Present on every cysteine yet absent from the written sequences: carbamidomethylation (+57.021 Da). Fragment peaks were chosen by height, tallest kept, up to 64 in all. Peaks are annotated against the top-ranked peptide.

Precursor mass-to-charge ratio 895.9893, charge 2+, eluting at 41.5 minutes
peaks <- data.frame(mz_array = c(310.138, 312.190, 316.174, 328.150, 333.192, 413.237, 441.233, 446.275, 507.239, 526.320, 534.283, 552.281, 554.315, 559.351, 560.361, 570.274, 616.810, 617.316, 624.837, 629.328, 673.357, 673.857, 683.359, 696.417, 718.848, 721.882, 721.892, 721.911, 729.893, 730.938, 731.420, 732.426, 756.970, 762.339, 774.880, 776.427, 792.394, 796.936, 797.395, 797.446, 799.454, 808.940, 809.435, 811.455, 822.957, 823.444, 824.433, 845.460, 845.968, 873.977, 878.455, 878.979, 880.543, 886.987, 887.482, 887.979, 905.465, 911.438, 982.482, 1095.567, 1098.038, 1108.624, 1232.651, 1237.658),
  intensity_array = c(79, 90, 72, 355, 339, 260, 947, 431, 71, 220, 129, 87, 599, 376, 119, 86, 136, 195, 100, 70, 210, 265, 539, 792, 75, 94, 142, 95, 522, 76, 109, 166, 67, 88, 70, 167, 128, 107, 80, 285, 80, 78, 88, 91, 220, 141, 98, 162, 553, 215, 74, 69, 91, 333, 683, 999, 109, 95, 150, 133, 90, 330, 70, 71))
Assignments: 310.138 -> b3-H2O, 328.150 -> b3, 333.192 -> y2, 413.237 -> a4, 441.233 -> b4, 446.275 -> y3, 526.320 -> a5, 554.315 -> b5, 559.351 -> y4, 616.810 -> b11(2+), 617.316 -> b11(2+) 13C, 673.357 -> b12(2+), 673.857 -> b12(2+) 13C, 683.359 -> b6, 696.417 -> y5, 729.893 -> b13(2+), 732.426 -> y12(2+), 796.936 -> y13(2+), 797.395 -> b7, 822.957 -> b14(2+), 845.460 -> y14(2+), 880.543 -> y7, 886.987 -> prec-H2O(2+), 887.482 -> prec-NH3(2+), 887.979 -> prec-NH3(2+) 13C, 911.438 -> b8, 982.482 -> b9, 1095.567 -> b10, 1108.624 -> y9, 1232.651 -> b11, 1237.658 -> y10
Proposed sequence: TPELLENNAIHLLWK (0.99)
Modifications: none | Chemical formula: C83H131N21O23 | Matched intensity: 72% | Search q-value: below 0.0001 | Residues whose order the peaks leave open: none

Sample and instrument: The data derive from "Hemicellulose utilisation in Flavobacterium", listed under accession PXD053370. The biological material was derived from Flavobacterium sp. F52. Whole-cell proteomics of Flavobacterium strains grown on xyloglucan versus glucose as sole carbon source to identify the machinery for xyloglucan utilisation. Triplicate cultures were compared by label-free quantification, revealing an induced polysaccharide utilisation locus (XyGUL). Sample details: strain: DSM2064 (UW101); material: whole cells; medium: minimal A medium with glucose. Protease for the digest: trypsin. MS used: Orbitrap Fusion.